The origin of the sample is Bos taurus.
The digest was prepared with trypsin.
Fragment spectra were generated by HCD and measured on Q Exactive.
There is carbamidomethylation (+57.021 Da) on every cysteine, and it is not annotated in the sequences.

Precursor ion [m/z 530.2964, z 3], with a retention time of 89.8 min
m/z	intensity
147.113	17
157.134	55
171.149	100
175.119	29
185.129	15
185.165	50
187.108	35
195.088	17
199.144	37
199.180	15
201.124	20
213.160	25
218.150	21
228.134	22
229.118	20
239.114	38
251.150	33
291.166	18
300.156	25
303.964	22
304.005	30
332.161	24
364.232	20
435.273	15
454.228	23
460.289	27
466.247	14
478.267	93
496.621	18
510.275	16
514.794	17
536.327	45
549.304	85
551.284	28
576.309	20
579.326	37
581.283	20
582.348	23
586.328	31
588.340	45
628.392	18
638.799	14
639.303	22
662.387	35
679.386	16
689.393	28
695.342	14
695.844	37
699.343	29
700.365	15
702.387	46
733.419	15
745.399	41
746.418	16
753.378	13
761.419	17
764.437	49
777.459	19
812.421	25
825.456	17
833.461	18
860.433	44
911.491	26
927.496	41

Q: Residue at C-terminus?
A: It is lysine (K).

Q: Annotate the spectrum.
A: 147.113 [y1]; 218.150 [y2]; 478.267 [y4]; 549.304 [y5]; 662.387 [y6]; 825.456 [y7]; 251.150 [b2]; 364.232 [b3]; 536.327 [b5]; 764.437 [b7]; 927.496 [b8]; 201.124 [y2-17]; 746.418 [b7-18]; 300.156 [int ALD]; 332.161 [int APY]

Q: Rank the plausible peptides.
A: LHITALDYLAPYAK
Probability correct: 99%

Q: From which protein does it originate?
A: Nucleolar pre-rRNA processing protein NIP7 (NIP7, A0AAA9TME3), residues 81 to 94.